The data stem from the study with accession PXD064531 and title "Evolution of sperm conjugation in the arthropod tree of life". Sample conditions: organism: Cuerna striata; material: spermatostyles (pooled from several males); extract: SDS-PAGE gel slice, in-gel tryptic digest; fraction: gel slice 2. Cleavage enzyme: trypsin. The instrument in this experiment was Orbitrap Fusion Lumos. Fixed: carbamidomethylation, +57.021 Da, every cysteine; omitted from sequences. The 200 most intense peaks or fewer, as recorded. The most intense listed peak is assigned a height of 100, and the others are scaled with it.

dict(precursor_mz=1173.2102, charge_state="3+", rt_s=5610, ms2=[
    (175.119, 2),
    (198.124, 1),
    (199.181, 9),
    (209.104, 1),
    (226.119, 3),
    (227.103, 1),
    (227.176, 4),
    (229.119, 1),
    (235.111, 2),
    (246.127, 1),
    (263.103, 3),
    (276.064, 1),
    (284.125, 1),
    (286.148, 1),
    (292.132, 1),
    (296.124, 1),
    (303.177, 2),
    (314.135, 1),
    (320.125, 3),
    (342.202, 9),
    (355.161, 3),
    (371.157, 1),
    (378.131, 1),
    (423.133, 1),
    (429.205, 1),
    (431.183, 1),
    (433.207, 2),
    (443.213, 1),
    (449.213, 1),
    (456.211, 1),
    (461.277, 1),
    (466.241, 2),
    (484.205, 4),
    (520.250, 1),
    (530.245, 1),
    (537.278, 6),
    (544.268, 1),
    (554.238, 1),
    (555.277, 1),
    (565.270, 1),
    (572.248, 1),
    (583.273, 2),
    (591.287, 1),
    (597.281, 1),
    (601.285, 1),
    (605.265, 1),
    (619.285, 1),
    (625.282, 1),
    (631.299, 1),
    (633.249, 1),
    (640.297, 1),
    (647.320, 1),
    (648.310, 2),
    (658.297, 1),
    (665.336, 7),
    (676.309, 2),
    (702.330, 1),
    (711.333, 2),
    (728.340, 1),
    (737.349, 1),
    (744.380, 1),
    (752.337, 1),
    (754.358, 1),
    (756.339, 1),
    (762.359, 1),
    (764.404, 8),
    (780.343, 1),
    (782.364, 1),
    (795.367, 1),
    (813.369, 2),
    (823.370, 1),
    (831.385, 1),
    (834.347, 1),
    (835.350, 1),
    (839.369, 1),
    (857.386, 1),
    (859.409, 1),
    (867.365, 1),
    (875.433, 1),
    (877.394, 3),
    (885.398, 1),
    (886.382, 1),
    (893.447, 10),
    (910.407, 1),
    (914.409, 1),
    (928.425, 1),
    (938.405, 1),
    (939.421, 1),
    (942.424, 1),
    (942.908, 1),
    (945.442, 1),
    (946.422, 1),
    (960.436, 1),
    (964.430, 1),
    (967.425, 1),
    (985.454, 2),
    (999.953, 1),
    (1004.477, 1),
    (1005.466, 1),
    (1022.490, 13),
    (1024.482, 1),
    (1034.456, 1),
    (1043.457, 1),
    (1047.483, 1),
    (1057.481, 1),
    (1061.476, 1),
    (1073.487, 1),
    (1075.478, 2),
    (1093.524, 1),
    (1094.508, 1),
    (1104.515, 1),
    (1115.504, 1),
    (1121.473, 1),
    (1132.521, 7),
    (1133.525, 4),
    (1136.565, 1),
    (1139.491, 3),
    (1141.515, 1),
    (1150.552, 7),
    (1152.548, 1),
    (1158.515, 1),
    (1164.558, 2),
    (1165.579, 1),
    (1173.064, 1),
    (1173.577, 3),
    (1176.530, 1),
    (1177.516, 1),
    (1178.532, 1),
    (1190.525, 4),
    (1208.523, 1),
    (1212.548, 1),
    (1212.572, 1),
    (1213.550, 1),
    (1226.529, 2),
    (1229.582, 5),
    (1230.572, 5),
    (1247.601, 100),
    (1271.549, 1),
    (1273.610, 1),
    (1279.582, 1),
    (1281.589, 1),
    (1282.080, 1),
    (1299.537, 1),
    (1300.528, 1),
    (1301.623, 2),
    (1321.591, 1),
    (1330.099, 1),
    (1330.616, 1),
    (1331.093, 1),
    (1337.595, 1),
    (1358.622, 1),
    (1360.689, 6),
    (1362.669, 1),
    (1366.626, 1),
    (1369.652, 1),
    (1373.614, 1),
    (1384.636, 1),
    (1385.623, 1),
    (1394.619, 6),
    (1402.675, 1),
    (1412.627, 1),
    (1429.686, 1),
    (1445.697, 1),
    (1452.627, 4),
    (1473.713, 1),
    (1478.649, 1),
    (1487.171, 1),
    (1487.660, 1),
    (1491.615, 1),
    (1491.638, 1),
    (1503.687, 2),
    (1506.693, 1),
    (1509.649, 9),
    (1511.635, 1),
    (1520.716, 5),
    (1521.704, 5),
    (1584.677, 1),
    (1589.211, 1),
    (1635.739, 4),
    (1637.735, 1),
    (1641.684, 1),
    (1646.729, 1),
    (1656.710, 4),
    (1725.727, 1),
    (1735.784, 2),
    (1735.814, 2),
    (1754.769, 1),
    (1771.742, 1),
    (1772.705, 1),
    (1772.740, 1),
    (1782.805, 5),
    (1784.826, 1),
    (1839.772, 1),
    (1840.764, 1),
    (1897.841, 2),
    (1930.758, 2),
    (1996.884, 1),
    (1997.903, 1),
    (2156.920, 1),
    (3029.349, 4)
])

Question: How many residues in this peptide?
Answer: Residue count: 30.

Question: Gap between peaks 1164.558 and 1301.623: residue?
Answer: The separation is 137.065, consistent with histidine (H) at residue mass 137.059.

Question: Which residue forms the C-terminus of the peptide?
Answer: Arginine, written R.

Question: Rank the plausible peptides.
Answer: LIDFGPESPHAHTAFDFDCLPQEEVQAYQR (very strong, 99%)

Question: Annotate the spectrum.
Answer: 175.119 = y1, 198.124 = internal-PQ-CO, 199.181 = a2, 209.104 = internal-HA, 226.119 = internal-PQ, 227.103 = internal-PE, 227.176 = b2, 229.119 = internal-ID, 263.103 = internal-DF, 276.064 = internal-DC, 284.125 = internal-GPE, 286.148 = y2-NH3, 296.124 = internal-PES-H2O, 303.177 = y2, 314.135 = internal-PES, 320.125 = internal-DFG, 342.202 = b3, 355.161 = internal-PQE, 371.157 = internal-GPES, 378.131 = internal-DFD, 423.133 = internal-FDC, 433.207 = internal-IDFG, 443.213 = internal-PHAH, 449.213 = y3-NH3, 466.241 = y3, 484.205 = internal-PQEE, 520.250 = y4-NH3, 537.278 = y4, 583.273 = internal-PQEEV, 619.285 = internal-PESPHA, 648.310 = y5-NH3, 665.336 = y5, 711.333 = internal-PQEEVQ, 764.404 = y6, 875.433 = y7-H2O, 893.447 = y7, 1004.477 = y8-H2O, 1005.466 = y8-NH3, 1022.490 = y8, 1093.524 = b10, 1150.552 = y9, 1164.558 = b11, 1229.582 = y10-H2O, 1247.601 = y10, 1301.623 = b12, 1321.591 = y22-NH3^2, 1330.099 = y22^2, 1360.689 = y11, 1373.614 = y23^2, 1402.675 = b13, 1473.713 = b14, 1503.687 = y12-NH3, 1520.716 = y12, 1635.739 = y13, 1735.814 = b16, 1782.805 = y14, 1897.841 = y15, 3029.349 = y26

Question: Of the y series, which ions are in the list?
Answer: y1, y2, y3, y4, y5, y6, y7, y8, y9, y10, y11, y12, y13, y14, y15, y22, y23 and y26.